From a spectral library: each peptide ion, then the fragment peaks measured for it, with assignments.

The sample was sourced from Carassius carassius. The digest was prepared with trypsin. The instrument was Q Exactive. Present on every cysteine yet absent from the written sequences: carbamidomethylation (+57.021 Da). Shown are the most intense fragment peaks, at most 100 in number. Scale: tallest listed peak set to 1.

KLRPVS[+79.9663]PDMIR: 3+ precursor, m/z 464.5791
157.097|0.03
162.624|0.01
175.119|0.07 (y1+)
185.091|0.03
213.086|0.01
223.063|0.04
252.076|0.01
253.165|0.05
270.192|0.02 (y2-H2O+)
275.196|0.03
283.710|0.01
291.170|0.05
316.165|0.03 (y5++)
343.013|0.03
359.027|0.06
361.026|0.42
398.287|0.01 (b3+)
416.216|0.06
418.807|0.03
419.242|0.13 (y3+)
420.570|0.01
422.185|0.02
426.577|0.02
427.186|0.01
429.090|0.01
431.086|0.33
432.252|0.04
437.923|0.01
438.255|0.02 (b8-H3PO4++)
446.264|0.05
447.116|0.03
534.268|0.07 (y4+)
535.334|0.05
546.991|0.01
549.266|0.02
563.328|0.01
575.769|0.01 (y9++)
597.329|0.01
618.333|0.02
631.321|0.22 (y5+)
632.818|0.01
646.398|0.20
648.335|0.04
650.417|0.01
650.529|0.04
663.429|0.10 (b6-H3PO4+)
681.369|0.02
700.343|0.03 (y6-H3PO4+)
715.465|0.04
719.049|0.10
747.411|0.04
753.654|0.01
859.166|0.02
876.682|0.01
896.464|0.09 (y8-H3PO4+)
1052.562|0.15 (y9-H3PO4+)
1147.634|0.02
1165.647|1.00 (y10-H3PO4+)
1175.618|0.02
1183.657|0.08
1258.691|0.07
1263.632|0.18 (y10+)
1276.715|0.75
1287.243|0.04
1293.737|0.19
1374.693|0.19
1391.722|0.12 (prec+)
ID confidence: 99%

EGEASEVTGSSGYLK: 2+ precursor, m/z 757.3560
159.076|0.02 (a2+)
162.508|0.02
162.520|0.05
162.571|0.02
169.060|0.04 (b2-H2O+)
181.098|0.02
181.153|0.02
181.169|0.02
187.072|0.04 (b2+)
191.118|0.03
201.086|0.05 (int(EA))
229.116|0.02 (int(EV))
235.086|0.02
246.474|0.03
250.118|0.03
270.108|0.06
288.135|0.03
298.103|0.21 (b3-H2O+)
311.040|0.03
316.113|0.14 (b3+)
316.147|0.03 (int(SEV))
323.133|0.10
369.138|0.05 (b4-H2O+)
371.157|0.04
408.698|0.04
418.658|0.07
438.165|0.12
447.172|0.07
456.169|0.06 (b5-H2O+)
480.208|0.05
529.197|0.04
535.951|0.04
546.776|0.04
555.240|0.04
556.739|0.07
567.207|0.12
567.309|0.04 (y5+)
650.060|0.16
708.349|0.06
711.366|0.44 (y7+)
725.348|0.04
735.312|0.05
741.308|0.07
747.366|0.19
771.352|0.06
812.414|1.00 (y8+)
911.480|0.41 (y9+)
1023.513|0.05
1040.520|0.38 (y10+)
1127.555|0.50 (y11+)
1198.584|0.19 (y12+)
ID confidence: 99%

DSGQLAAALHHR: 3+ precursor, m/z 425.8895
158.092|0.14 (y1-NH3+)
158.568|0.10
162.618|0.28
175.071|0.16 (a2+)
175.119|0.66 (y1+)
187.108|0.13
197.128|0.23
203.066|0.14 (b2+)
218.913|0.13
221.488|0.15
308.745|0.18
311.945|0.22
312.178|0.23 (y2+)
317.175|0.22
343.426|0.18
347.693|0.19
352.700|0.19 (y6++)
388.219|0.22 (y7++)
418.740|0.39
449.239|0.29 (y3+)
456.513|0.21
500.279|0.20 (y9-NH3++)
546.945|0.34
550.760|0.24
562.321|0.29 (y4+)
601.395|0.25
650.512|1.00
775.431|0.55 (y7+)
ID confidence: 99%

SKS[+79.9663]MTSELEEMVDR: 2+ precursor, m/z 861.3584
162.591|0.09
171.077|0.03
175.119|0.10 (y1+)
185.165|0.06
198.123|0.06 (b2-H2O+)
199.108|0.04 (b2-NH3+)
213.160|0.07
215.139|0.04
216.135|0.30 (b2+)
285.155|0.08 (b3-H3PO4+)
290.144|0.05 (y2+)
310.381|0.04
330.878|0.04
408.194|0.06
418.787|0.09
520.263|0.06 (y4+)
546.954|0.06
649.298|0.08 (y5+)
650.396|0.19
683.783|0.08
778.336|0.14 (y6+)
803.361|0.12
812.371|0.58 (prec-H3PO4++)
891.417|0.13 (y7+)
1107.503|0.15 (y9+)
1208.543|0.45 (y10+)
1339.590|0.38 (y11+)
1390.582|0.11
1408.619|1.00 (y12-H3PO4+)
ID confidence: 95%